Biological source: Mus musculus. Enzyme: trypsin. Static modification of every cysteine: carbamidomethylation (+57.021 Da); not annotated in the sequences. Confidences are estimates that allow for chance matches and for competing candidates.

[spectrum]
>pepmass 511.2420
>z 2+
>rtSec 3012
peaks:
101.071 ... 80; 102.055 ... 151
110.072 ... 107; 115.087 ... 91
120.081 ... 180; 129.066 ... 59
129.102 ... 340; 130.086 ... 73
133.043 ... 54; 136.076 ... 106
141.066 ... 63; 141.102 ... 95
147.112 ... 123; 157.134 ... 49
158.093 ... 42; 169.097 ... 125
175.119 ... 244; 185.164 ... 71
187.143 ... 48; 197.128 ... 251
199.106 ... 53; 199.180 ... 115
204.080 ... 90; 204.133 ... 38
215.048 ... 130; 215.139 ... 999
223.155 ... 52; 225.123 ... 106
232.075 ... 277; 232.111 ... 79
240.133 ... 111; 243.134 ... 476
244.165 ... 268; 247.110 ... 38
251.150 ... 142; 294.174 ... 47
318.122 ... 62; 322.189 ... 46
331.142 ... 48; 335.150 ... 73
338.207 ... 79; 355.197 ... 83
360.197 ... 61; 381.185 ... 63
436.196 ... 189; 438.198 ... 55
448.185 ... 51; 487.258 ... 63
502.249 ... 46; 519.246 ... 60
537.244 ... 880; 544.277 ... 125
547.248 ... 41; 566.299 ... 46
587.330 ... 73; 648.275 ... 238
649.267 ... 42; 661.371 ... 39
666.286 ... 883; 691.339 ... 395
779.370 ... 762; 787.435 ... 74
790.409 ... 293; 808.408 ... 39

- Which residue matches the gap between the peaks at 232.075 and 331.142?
  Observed 99.067, residue mass 99.068, matched to valine (V).

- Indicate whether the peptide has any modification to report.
  None.

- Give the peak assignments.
  147.112: y1 +K
244.165: y2 +P
544.277: y5 +GNE
691.339: y6 +F
790.409: y7 +V
232.075: b2 +AC
331.142: b3 +V
129.102: y1-H2O
130.086: y1-NH3
355.197: y3-H2O
204.080: a2
448.185: int(FGNE)
102.055: immonium E
120.081: immonium F
133.043: immonium C(cam)

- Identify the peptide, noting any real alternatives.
  ACVFGNEPK (confidence 99%)
Probably mixed in: ELLETTCR [z=2] - y1 175.119, b2 243.134, y2 335.150, y3 436.196, y4 537.244, y5 666.286, y6 779.370